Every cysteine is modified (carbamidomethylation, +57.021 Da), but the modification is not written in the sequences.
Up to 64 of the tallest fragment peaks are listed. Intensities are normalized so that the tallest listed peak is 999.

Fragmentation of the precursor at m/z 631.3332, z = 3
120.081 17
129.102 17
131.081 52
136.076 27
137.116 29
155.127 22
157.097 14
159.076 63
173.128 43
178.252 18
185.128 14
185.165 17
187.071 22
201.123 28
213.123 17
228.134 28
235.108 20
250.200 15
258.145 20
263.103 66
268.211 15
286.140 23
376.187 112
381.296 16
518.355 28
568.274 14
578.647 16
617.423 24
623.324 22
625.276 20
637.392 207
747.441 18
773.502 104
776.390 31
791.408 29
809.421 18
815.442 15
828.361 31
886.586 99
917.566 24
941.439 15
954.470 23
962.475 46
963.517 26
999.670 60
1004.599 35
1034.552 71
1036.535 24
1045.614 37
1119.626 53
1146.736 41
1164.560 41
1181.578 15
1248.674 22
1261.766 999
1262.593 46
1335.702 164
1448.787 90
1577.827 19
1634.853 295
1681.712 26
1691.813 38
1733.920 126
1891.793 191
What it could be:
#1 SAVGELSEDSSNVVHLIK[+8.0142] (confidence 0.99)
Calculated monoisotopic mass: 1890.9778 Da
Precursor mass error: -0.0 ppm
Cleavages seen: 14 of 17
Taxon: Homo sapiens
Residues whose order the peaks leave open: S1-A2, S11-V13
Interpreted peaks:
120.081 17 unknown
129.102 17 unknown
131.081 52 a2
136.076 27 unknown
137.116 29 y1-H2O
155.127 22 y1
157.097 14 unknown
159.076 63 b2
173.128 43 unknown
178.252 18 unknown
185.128 14 unknown
185.165 17 unknown
187.071 22 unknown
201.123 28 unknown
213.123 17 unknown
228.134 28 int. AVG
235.108 20 unknown
250.200 15 y2-H2O
258.145 20 b3
263.103 66 unknown
268.211 15 y2
286.140 23 int. VGE
376.187 112 unknown
381.296 16 y3
518.355 28 y4
568.274 14 unknown
578.647 16 y16³⁺
617.423 24 y5
623.324 22 unknown
625.276 20 unknown
637.392 207 unknown
747.441 18 unknown
773.502 104 unknown
776.390 31 unknown
791.408 29 unknown
809.421 18 y15-NH3²⁺
815.442 15 unknown
828.361 31 unknown
886.586 99 unknown
917.566 24 y8
941.439 15 unknown
954.470 23 unknown
962.475 46 unknown
963.517 26 unknown
999.670 60 unknown
1004.599 35 y9
1034.552 71 unknown
1036.535 24 unknown
1045.614 37 unknown
1119.626 53 y10
1146.736 41 unknown
1164.560 41 unknown
1181.578 15 unknown
1248.674 22 y11
1261.766 999 unknown
1262.593 46 unknown
1335.702 164 y12
1448.787 90 y13
1577.827 19 y14
1634.853 295 y15
1681.712 26 unknown
1691.813 38 unknown
1733.920 126 y16
1891.793 191 unknown

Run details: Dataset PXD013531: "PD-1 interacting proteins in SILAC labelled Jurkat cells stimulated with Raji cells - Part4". Species of origin: Homo sapiens. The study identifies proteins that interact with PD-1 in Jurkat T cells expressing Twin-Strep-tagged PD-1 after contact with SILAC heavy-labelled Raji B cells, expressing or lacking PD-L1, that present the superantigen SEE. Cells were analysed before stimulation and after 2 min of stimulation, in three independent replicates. Sample details: strain: Jurkat T cells with heavy-labelled Raji B cells; material: PD-1-OST affinity-purified complexes from cell lysate; extract: Strep-Tactin affinity purification. Protease used: trypsin. Spectrometer: Orbitrap Fusion Lumos. Peaks come from MaxQuant's processed lists, in which most multiply charged fragments are given as 1+.